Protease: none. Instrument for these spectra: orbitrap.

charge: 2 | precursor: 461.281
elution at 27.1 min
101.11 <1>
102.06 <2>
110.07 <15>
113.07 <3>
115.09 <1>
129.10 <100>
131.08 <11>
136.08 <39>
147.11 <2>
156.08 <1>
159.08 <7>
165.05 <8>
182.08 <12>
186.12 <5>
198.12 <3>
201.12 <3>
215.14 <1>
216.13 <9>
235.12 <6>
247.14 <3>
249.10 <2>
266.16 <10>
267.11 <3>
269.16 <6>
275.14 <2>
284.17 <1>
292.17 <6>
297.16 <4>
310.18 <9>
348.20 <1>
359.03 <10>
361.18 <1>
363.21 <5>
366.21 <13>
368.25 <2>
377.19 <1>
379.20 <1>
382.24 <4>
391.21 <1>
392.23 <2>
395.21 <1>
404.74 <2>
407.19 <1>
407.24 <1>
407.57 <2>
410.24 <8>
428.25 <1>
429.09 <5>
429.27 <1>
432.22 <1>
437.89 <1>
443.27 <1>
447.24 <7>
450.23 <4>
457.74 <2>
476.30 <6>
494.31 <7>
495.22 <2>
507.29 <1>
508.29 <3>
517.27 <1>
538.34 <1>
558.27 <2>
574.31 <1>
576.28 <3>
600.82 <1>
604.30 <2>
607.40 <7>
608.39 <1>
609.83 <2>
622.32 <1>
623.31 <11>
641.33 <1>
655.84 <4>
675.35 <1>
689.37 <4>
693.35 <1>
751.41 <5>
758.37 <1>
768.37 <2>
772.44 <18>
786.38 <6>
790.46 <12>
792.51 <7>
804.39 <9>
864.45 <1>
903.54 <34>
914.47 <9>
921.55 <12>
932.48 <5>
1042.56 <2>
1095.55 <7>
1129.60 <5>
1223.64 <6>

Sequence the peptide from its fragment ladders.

The precursor has m/z 461.281 and charge 2+, which gives a neutral mass of 920.547 Da.

y ladder as read from the C-terminus, with water plus a proton (19.018) as the base:
y2 269.16: +250.14 = tentatively H + L/I, order unknown
y3 366.21: +97.05 = P
y4 494.31: +128.10 = K
y5 607.40: +113.09 = L/I
y7 792.51: +185.11 = tentatively G + K, order unknown
Delta (MH+ - last y): 129.04 = E

From the N-terminus, the b series, with one proton (1.007) as its origin:
b? 428.25: +427.24 = a gap, left open
b? 790.46: +362.21 = a gap, left open
From the last b ion up to MH+ less water: 113.08 = L/I

From b 790.46, y 269.16 and the neutral mass: 137.06 = H

The steps fix E[gap 185.11]LKPHL, where a mass stands for residues that they leave open. I and L are not distinguished.

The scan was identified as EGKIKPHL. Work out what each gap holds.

GK accounts for the 185.11 gap (calc. 185.116).
Peptide mass: 920.544 Da (calculated).

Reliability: very high, 99%
Peak labels: 269.16 = y2 | 366.21 = y3 | 494.31 = y4 | 607.40 = y5 | 368.25 = y6^2 | 792.51 = y7 | 428.25 = b4 | 790.46 = b7 | 476.30 = y4-18 | 297.16 = b3-18 | 410.24 = b4-18 | 538.34 = b5-18 | 772.44 = b7-18 | 102.06 = a1 | 159.08 = a2 | 101.11 = immonium K | 110.07 = immonium H